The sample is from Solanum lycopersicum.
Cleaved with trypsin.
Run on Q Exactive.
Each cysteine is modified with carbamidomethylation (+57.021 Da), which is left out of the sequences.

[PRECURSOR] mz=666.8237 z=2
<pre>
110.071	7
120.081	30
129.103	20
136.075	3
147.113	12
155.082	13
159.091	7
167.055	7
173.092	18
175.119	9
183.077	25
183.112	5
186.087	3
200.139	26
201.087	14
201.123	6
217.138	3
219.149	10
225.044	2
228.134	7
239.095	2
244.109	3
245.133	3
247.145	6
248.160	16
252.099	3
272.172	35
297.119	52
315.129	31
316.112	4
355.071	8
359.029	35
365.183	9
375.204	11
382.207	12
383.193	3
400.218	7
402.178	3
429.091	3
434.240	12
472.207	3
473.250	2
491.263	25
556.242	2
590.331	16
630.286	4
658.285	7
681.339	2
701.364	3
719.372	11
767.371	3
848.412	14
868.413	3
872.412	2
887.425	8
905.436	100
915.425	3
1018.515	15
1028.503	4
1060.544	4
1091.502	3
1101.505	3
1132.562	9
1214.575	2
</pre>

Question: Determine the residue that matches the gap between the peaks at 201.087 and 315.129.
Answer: Between the peaks lies a gap of 114.042, matching asparagine (N), for which the residue mass is 114.043.

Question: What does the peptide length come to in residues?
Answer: The peptide has 12 residues.

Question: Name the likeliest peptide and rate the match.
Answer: EANIGEEVGWTK, probability 0.99

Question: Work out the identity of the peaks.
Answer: 129.103 = y1-H2O, 147.113 = y1, 159.091 = imm(W), 173.092 = a2, 183.077 = b2-H2O, 186.087 = int. AN, 200.139 = int. NI-CO, 201.087 = b2, 228.134 = int. NI, 244.109 = int. GW, 248.160 = y2, 297.119 = b3-H2O, 315.129 = b3, 316.112 = int. GEE, 434.240 = y3, 473.250 = y4-H2O, 491.263 = y4, 590.331 = y5, 701.364 = y6-H2O, 719.372 = y6, 848.412 = y7, 887.425 = y8-H2O, 905.436 = y8, 1018.515 = y9, 1132.562 = y10

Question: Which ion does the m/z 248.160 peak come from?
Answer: m/z 248.160 = y2; the last 2 residues (TK), charge 1+.